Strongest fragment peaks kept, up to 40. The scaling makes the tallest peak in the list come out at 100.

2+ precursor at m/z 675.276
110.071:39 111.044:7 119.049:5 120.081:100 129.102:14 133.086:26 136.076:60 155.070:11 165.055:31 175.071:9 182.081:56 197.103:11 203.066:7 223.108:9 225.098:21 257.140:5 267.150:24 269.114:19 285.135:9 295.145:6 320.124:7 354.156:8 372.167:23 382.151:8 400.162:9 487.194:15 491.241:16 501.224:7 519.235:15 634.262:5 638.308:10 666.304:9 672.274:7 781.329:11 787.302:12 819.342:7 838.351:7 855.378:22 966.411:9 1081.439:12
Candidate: FFSHFDGQDSY [99%]
Molecular formula: C63H76N14O20
Intensity explained: 76%
Backbone bonds with an ion: 8 of 10
From protein: Mitogen-activated protein kinase kinase kinase 20 (MAP3K20, Q9NYL2)
Organism: Homo sapiens
Measured neutral mass: 1348.537 Da
Marked peaks:
* 120.081 = immonium F
* 136.076 = immonium Y
* 182.081 = y1
* 110.071 = immonium H
* 267.150 = a2
* 372.167 = int FSH
* 225.098 = int SH
* 269.114 = y2
* 491.241 = a4
* 487.194 = int SHFD
* 519.235 = b4
* 1081.439 = b9
* 781.329 = b6
* 197.103 = int SH-28
* 638.308 = a5
* 400.162 = int HFD
* 285.135 = int HF
* 966.411 = b8
* 666.304 = b5
* 175.071 = int DS-28
* 354.156 = int FSH-18
* 320.124 = int FDG
* 838.351 = b7
* 203.066 = int DS
* 501.224 = b4-18
* 295.145 = b2
* 257.140 = int HF-28

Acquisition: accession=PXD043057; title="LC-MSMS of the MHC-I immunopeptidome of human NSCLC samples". Sampled organism(s): Homo sapiens. There was no protease digestion in this experiment. The data come from orbitrap.